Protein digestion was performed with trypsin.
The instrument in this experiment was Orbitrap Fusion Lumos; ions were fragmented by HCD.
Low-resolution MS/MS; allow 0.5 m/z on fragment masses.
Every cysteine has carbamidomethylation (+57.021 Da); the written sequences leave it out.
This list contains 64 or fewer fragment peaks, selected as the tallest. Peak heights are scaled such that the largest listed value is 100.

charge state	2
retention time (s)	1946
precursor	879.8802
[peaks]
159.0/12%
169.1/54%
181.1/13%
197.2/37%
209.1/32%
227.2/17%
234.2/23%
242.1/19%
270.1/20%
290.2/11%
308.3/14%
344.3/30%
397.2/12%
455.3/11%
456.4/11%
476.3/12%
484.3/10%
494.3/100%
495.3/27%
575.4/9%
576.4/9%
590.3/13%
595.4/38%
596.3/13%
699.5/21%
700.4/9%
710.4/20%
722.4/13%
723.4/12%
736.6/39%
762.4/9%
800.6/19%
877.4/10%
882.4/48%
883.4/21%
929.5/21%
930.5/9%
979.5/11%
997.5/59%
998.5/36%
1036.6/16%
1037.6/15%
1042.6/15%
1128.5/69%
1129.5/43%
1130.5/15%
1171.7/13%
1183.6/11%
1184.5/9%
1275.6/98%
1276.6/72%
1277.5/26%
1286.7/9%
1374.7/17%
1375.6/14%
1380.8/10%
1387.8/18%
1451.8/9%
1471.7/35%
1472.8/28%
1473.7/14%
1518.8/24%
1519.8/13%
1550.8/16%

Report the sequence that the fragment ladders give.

Precursor at m/z 879.8802 and 2+, hence neutral mass 1757.746 Da.

The y series goes from the C-terminus, and its starting value is water plus a proton (19.018):
y2 234.2: +215.2 = maybe K/Q + S, or N + T; order not shown
y3 397.2: +163.0 = Y
y4 494.3: +97.1 = P
y5 595.4: +101.1 = T
y6 710.4: +115.0 = D
y8 882.4: +172.0 = maybe A + T, or D + G; order not shown
y9 997.5: +115.1 = D
y10 1128.5: +131.0 = M
y11 1275.6: +147.1 = F
y12 1374.7: +99.1 = V
y13 1471.7: +97.0 = P
Taking the last y ion from MH+ leaves 287.1 = maybe M + R, or T + W; order not shown

b ladder (N-terminus first), start = proton (1.007):
b2 159.0: +158.0 = maybe A + S, or G + T; order not shown
b 484.3: +325.3 = an open gap
b 762.4: +278.1 = maybe D + Y, or F + M, or M + M(+15.99); order not shown
b 877.4: +115.0 = D

Between the cleavages of b 159.0 and y 1471.7, by the precursor mass: 129.1 = E

What the steps support is [158.0]EPVFMD[172.0]DTPY[215.2]; they leave the rest open.

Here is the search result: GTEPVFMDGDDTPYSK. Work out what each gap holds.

158.0 = GT (calculated 158.069)
172.0 = GD (calculated 172.048)
215.2 = SK (calculated 215.127)
The whole peptide comes to 1757.745 Da, against 1757.746 measured.

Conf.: 99%
Interpreted peaks: 159.0 is b2, 234.2 is y2, 270.1 is b3-H2O, 397.2 is y3, 456.4 is a5, 476.3 is y4-H2O, 484.3 is b5, 494.3 is y4, 495.3 is y4 M+1, 595.4 is y5, 596.3 is y5 M+1, 710.4 is y6, 736.6 is y13^2, 762.4 is b7, 877.4 is b8, 882.4 is y8, 883.4 is y8 M+1, 979.5 is y9-H2O, 997.5 is y9, 998.5 is y9 M+1, 1128.5 is y10, 1129.5 is y10 M+1, 1275.6 is y11, 1276.6 is y11 M+1, 1374.7 is y12, 1375.6 is y12 M+1, 1471.7 is y13, 1472.8 is y13 M+1